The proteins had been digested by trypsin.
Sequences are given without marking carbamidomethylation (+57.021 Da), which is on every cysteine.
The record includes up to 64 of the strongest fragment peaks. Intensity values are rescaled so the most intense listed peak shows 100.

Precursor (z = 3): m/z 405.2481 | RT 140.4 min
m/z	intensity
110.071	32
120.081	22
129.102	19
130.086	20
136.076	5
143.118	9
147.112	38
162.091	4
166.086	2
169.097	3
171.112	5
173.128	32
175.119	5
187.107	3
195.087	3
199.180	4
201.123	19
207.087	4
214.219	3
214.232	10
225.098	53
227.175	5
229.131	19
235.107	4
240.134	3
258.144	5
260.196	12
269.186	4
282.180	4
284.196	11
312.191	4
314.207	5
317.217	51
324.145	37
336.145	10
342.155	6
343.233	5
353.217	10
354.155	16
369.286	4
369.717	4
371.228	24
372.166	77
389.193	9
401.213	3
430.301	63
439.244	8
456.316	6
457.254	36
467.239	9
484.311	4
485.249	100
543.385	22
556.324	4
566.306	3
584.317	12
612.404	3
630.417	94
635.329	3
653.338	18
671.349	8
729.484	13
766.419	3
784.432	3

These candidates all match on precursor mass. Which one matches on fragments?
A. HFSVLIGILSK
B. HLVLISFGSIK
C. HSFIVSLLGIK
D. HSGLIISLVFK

C, i.e. HSFIVSLLGIK.

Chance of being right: 0.99
Annotated peaks: 110.071 immonium H; 120.081 immonium F; 129.102 y1-H2O; 130.086 y1-NH3; 143.118 int(LG-CO); 147.112 y1; 169.097 int(VS-H2O); 171.112 int(LG); 173.128 int(SL-CO); 187.107 int(VS); 199.180 int(LL-CO); 201.123 int(SL); 207.087 b2-H2O; 225.098 b2; 227.175 int(LL); 235.107 int(SF); 260.196 y2; 284.196 int(LLG); 314.207 int(SLL); 317.217 y3; 354.155 b3-H2O; 371.228 int(SLLG); 372.166 b3; 430.301 y4; 457.254 a4; 467.239 b4-H2O; 485.249 b4; 543.385 y5; 556.324 a5; 566.306 b5-H2O; 584.317 b5; 612.404 y6-H2O; 630.417 y6; 653.338 b6-H2O; 671.349 b6; 729.484 y7; 766.419 b7-H2O; 784.432 b7